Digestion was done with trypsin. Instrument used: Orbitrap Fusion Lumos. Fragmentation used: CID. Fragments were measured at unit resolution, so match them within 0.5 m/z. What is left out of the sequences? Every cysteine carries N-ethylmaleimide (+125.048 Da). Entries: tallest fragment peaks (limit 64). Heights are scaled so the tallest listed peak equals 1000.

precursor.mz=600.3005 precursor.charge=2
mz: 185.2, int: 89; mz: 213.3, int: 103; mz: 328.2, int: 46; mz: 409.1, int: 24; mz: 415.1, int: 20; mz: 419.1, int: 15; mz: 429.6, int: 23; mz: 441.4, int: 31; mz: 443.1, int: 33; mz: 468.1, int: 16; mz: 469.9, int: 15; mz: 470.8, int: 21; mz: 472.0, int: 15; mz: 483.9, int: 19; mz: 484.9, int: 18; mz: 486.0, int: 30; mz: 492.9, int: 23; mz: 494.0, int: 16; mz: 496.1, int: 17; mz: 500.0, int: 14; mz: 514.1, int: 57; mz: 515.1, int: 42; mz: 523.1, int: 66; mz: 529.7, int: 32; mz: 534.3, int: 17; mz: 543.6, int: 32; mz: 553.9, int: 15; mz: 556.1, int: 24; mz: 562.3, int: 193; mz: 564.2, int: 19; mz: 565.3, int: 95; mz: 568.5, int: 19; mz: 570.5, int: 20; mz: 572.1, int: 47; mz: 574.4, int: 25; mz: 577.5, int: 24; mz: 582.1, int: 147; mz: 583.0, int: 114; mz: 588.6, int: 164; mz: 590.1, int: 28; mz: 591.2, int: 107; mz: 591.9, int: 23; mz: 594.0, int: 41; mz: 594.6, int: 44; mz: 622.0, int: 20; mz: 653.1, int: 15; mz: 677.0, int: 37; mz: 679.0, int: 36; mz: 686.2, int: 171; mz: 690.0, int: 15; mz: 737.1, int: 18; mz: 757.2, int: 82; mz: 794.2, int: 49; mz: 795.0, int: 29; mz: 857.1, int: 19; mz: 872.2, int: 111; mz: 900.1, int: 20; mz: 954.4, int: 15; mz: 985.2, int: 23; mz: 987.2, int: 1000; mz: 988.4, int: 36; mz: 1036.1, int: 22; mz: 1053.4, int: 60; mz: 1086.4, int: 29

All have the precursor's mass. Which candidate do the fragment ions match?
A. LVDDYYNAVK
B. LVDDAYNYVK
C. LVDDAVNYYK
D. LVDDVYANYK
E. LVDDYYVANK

(B)
Per candidate, the matched b and y ions number 12 for A, 16 for B, 12 for C, 10 for D and 11 for E.

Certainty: firm, 99%
Marked peaks:
| m/z | ion |
|---|---|
| 185.2 | a2 |
| 328.2 | b3 |
| 409.1 | y3 |
| 415.1 | a4 |
| 443.1 | b4 |
| 496.1 | b5-18 |
| 514.1 | b5 |
| 523.1 | y4 |
| 543.6 | y9^2 |
| 591.2 | p-18^2 |
| 686.2 | y5 |
| 757.2 | y6 |
| 872.2 | y7 |
| 987.2 | y8 |
| 988.4 | y8 13C |
| 1053.4 | b9 |
| 1086.4 | y9 |